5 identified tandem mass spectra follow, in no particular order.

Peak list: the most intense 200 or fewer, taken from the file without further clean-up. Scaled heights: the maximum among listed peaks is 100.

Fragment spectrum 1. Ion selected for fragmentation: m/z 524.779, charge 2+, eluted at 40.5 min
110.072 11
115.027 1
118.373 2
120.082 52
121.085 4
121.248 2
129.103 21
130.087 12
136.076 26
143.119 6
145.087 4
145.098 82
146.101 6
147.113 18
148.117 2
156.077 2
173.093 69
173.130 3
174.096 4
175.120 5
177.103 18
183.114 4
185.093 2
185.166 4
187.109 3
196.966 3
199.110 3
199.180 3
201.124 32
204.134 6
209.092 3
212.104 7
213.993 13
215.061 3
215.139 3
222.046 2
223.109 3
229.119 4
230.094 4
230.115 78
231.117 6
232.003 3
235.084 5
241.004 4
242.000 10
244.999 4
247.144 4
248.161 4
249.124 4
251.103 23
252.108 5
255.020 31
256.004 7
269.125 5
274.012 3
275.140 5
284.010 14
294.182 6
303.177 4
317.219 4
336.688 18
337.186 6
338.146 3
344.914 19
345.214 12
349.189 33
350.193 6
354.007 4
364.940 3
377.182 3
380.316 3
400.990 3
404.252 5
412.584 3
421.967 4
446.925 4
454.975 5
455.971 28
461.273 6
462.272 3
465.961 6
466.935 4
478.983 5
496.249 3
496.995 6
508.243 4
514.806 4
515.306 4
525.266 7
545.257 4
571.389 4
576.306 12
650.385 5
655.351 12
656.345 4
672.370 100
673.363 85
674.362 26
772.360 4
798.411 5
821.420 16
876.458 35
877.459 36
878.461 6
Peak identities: 147.113 is y1 +K; 204.134 is y2 +G; 317.219 is y3 +L; 404.252 is y4 +S; 461.273 is y5 +G; 672.370 is y7 +PN; 336.688 is y7²⁺; 876.458 is y9 +GF; 173.093 is b2 +TA; 230.115 is b3 +G; 377.182 is b4 +F; 129.103 is y1-H2O; 130.087 is y1-NH3; 187.109 is y2-NH3; 212.104 is b3-H2O; 145.098 is a2; 349.189 is a4; 173.130 is internal-SL-CO; 183.114 is internal-SL-H2O; 201.124 is internal-SL; 269.125 is internal-PNG; 120.082 is immonium F; 121.085 is immonium F isotope; 146.101 is a2 isotope; 148.117 is y1 isotope; 174.096 is b2 isotope; 231.117 is b3 isotope; 350.193 is a4 isotope; 877.459 is y9 isotope; 878.461 is y9 2nd isotope
Shortlist:
1. TAGFPNGSLGK | almost certain

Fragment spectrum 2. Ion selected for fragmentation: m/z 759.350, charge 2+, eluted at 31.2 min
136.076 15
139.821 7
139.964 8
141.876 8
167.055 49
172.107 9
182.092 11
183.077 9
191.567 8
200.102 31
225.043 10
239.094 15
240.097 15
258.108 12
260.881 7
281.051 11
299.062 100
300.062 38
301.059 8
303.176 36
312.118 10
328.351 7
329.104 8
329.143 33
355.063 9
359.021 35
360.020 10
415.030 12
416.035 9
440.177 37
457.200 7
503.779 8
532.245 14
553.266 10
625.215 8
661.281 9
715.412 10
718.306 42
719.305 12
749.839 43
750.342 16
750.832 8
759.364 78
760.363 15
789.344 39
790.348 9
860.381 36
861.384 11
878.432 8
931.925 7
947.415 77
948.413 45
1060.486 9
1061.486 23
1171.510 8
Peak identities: 303.176 is y3 +AGR; 532.245 is y6 +GGD; 661.281 is y7 +E; 718.306 is y8 +G; 789.344 is y9 +A; 860.381 is y10 +A; 947.415 is y11 +S; 1060.486 is y12 +L; 200.102 is b2 +QA; 329.143 is b3 +E; 457.200 is b4 +Q; 1171.510 is y13-NH3; 182.092 is b2-H2O; 183.077 is b2-NH3; 312.118 is b3-NH3; 440.177 is b4-NH3; 553.266 is b5-NH3; 172.107 is a2; 749.839 is prec-H2O²⁺; 240.097 is internal-EQ-H2O; 258.108 is internal-EQ; 719.305 is y8 isotope; 750.342 is prec-H2O²⁺ isotope; 790.348 is y9 isotope; 861.384 is y10 isotope; 948.413 is y11 isotope; 1061.486 is y12 isotope
Shortlist:
1. QAEQLSAAGEGGDAGR selected as M+1 | highly likely

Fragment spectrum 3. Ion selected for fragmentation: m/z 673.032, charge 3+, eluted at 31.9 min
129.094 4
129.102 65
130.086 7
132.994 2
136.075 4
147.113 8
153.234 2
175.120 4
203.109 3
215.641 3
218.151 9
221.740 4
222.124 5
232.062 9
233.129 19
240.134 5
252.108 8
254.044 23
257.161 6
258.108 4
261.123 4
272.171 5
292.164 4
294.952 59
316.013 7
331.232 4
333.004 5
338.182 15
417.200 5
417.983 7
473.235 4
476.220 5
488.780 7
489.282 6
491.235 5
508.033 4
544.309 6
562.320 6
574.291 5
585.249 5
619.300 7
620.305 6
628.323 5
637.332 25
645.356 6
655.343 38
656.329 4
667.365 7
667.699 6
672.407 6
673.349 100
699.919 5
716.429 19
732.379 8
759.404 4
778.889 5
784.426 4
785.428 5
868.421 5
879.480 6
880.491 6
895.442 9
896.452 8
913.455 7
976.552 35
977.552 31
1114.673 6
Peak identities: 147.113 is y1 +K; 218.151 is y2 +A; 331.232 is y3 +I; 716.429 is y7; 879.480 is y8 +Y; 976.552 is y9 +P; 488.780 is y9²⁺; 880.491 is y15²⁺; 913.455 is b7; 129.102 is y1-H2O; 130.086 is y1-NH3; 544.309 is y10-NH3²⁺; 240.134 is b2-H2O; 491.235 is b4-H2O; 619.300 is b5-H2O; 732.379 is b6-H2O; 895.442 is b7-H2O; 778.889 is b13-NH3²⁺; 667.365 is prec-NH3³⁺; 136.075 is immonium Y; 489.282 is y9²⁺ isotope; 667.699 is prec-NH3³⁺ isotope; 896.452 is b7-H2O isotope; 977.552 is y9 isotope
Shortlist:
1. EKNHQLYKPYTNGIIAK | almost certain

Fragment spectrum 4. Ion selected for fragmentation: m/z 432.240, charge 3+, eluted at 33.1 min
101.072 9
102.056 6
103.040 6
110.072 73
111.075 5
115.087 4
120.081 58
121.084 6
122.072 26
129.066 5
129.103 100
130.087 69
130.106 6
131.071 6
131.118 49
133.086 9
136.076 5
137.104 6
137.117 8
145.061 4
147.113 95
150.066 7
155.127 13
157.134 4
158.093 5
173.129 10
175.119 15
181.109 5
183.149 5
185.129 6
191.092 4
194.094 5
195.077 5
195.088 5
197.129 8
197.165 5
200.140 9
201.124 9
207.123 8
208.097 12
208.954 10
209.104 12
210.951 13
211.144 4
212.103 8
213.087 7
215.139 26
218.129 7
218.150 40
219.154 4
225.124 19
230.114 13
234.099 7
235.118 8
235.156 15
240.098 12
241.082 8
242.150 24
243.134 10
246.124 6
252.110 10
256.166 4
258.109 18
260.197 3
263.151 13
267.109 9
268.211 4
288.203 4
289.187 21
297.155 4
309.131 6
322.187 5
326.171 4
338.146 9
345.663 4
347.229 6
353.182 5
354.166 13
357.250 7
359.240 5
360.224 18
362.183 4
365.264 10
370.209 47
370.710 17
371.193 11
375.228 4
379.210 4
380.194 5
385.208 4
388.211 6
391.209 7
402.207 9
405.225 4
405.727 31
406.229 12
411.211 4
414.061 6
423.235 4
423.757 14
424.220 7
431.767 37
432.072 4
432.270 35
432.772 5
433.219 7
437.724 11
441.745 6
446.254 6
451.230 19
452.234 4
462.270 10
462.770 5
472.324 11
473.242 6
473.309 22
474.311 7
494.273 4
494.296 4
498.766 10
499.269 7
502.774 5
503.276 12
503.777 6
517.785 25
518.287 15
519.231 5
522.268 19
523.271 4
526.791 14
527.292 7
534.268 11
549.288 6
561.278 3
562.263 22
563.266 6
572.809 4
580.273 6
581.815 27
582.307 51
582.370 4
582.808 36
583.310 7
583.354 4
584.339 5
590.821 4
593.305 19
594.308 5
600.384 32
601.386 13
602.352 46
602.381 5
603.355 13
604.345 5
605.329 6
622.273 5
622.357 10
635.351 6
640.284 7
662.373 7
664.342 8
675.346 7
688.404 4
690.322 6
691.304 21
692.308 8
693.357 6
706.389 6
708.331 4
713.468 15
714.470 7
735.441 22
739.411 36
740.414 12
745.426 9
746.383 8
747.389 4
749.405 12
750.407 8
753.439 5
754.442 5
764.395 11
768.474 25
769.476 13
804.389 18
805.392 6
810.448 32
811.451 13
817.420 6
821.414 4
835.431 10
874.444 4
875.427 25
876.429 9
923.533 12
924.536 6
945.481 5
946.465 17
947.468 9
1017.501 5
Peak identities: 147.113 is y1 +K; 218.150 is y2 +A; 289.187 is y3 +A; 360.224 is y4 +A; 473.309 is y5 +L; 602.352 is y6 +E; 739.411 is y7 +H; 370.209 is y7²⁺; 810.448 is y8 +A; 405.727 is y8²⁺; 923.533 is y9 +L; 462.270 is y9²⁺; 526.791 is y10²⁺ +E; 590.821 is y11²⁺ +Q; 242.150 is b2 +IQ; 371.193 is b3 +E; 821.414 is b7; 411.211 is b7²⁺; 503.276 is b9²⁺ +LA; 129.103 is y1-H2O; 130.087 is y1-NH3; 200.140 is y2-H2O; 201.124 is y2-NH3; 584.339 is y6-H2O; 517.785 is y10-H2O²⁺; 581.815 is y11-H2O²⁺; 582.307 is y11-NH3²⁺; 225.124 is b2-NH3; 353.182 is b3-H2O; 354.166 is b3-NH3; 675.346 is b6-NH3; 804.389 is b7-NH3; 402.207 is b7-H2O²⁺; 157.134 is internal-LA-CO; 181.109 is internal-AH-CO; 185.129 is internal-LA; 209.104 is internal-AH; 215.139 is internal-EL-CO; 230.114 is internal-QE-CO; 240.098 is internal-QE-H2O; 243.134 is internal-EL; 256.166 is internal-LAA; 258.109 is internal-QE; 267.109 is internal-HE; 322.187 is internal-LAH; 338.146 is internal-AHE; 362.183 is internal-HEL-H2O; 380.194 is internal-HEL; 385.208 is internal-ELAA; 451.230 is internal-ELAH; 101.072 is immonium Q; 102.056 is immonium E; 110.072 is immonium H; 111.075 is immonium H isotope; 130.106 is y1-H2O isotope; 219.154 is y2 isotope; 370.710 is y7²⁺ isotope; 406.229 is y8²⁺ isotope; 452.234 is internal-ELAH isotope; 462.770 is y9²⁺ isotope; 474.311 is y5 isotope; 503.777 is b9²⁺ isotope; 518.287 is y10-H2O²⁺ isotope; 527.292 is y10²⁺ isotope; 582.808 is y11-NH3²⁺ isotope; 583.310 is y11-NH3²⁺ 2nd isotope; 603.355 is y6 isotope; 740.414 is y7 isotope; 805.392 is b7-NH3 isotope; 811.451 is y8 isotope; 924.536 is y9 isotope
Shortlist:
1. IQELAHELAAAK selected as M+1 | highly likely

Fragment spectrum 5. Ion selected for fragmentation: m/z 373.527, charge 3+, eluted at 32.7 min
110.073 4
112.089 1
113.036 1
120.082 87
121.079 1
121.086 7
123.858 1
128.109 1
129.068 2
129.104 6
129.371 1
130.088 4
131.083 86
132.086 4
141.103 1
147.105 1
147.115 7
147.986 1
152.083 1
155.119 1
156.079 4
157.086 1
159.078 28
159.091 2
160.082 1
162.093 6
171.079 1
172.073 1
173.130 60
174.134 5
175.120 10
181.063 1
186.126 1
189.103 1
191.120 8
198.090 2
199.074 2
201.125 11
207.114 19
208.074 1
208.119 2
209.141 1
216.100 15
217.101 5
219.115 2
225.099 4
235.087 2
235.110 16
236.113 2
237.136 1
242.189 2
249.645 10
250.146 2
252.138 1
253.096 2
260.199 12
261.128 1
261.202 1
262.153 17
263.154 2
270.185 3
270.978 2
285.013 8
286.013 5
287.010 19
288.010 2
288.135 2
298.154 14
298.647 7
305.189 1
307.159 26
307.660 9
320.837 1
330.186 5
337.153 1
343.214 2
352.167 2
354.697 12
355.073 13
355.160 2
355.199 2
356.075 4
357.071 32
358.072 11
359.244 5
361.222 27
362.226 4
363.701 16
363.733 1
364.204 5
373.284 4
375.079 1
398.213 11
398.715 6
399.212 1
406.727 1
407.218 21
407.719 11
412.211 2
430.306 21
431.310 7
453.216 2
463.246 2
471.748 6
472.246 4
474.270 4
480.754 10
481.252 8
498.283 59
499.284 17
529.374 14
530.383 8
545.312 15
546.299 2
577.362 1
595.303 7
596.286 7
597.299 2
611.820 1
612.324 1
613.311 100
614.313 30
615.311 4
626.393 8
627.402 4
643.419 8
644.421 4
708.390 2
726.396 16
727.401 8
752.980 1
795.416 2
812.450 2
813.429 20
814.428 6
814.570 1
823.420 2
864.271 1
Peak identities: 175.120 is y1 +R; 262.153 is y2 +S; 361.222 is y3 +V; 498.283 is y4 +H; 249.645 is y4²⁺; 613.311 is y5 +N[Deamidated]; 307.159 is y5²⁺; 726.396 is y6 +I; 363.701 is y6²⁺; 813.429 is y7 +S; 407.218 is y7²⁺; 480.754 is y8²⁺ +F; 320.837 is y8³⁺; 159.078 is b2 +SA; 343.214 is y3-H2O; 595.303 is y5-H2O; 596.286 is y5-NH3; 298.154 is y5-H2O²⁺; 298.647 is y5-NH3²⁺; 708.390 is y6-H2O; 354.697 is y6-H2O²⁺; 795.416 is y7-H2O; 398.213 is y7-H2O²⁺; 471.748 is y8-H2O²⁺; 288.135 is b3-H2O; 131.083 is a2; 173.130 is internal-SI-CO; 191.120 is internal-AF-CO; 201.125 is internal-SI; 207.114 is internal-FS-CO; 209.141 is internal-HV-CO; 217.101 is internal-FS-H2O; 219.115 is internal-AF; 225.099 is internal-N[Deamidated]H-CO; 235.110 is internal-FS; 237.136 is internal-HV; 253.096 is internal-N[Deamidated]H; 352.167 is internal-N[Deamidated]HV; 453.216 is internal-SIN[Deamidated]H; 110.073 is immonium H; 112.089 is immonium R-NH3; 120.082 is immonium F; 121.086 is immonium F isotope; 132.086 is a2 isotope; 160.082 is b2 isotope; 174.134 is internal-SI-CO isotope; 208.119 is internal-FS-CO isotope; 236.113 is internal-FS isotope; 250.146 is y4²⁺ isotope; 263.154 is y2 isotope; 307.660 is y5²⁺ isotope; 355.199 is y6-H2O²⁺ isotope; 362.226 is y3 isotope; 364.204 is y6²⁺ isotope; 398.715 is y7-H2O²⁺ isotope; 407.719 is y7²⁺ isotope; 472.246 is y8-H2O²⁺ isotope; 481.252 is y8²⁺ isotope; 499.284 is y4 isotope; 614.313 is y5 isotope; 615.311 is y5 2nd isotope; 727.401 is y6 isotope; 814.428 is y7 isotope
Shortlist:
1. SAFSIN[Deamidated]HVSR | almost certain

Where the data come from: Taxon: Homo sapiens. Proteins were cut into peptides with trypsin. MS/MS fragmentation: HCD.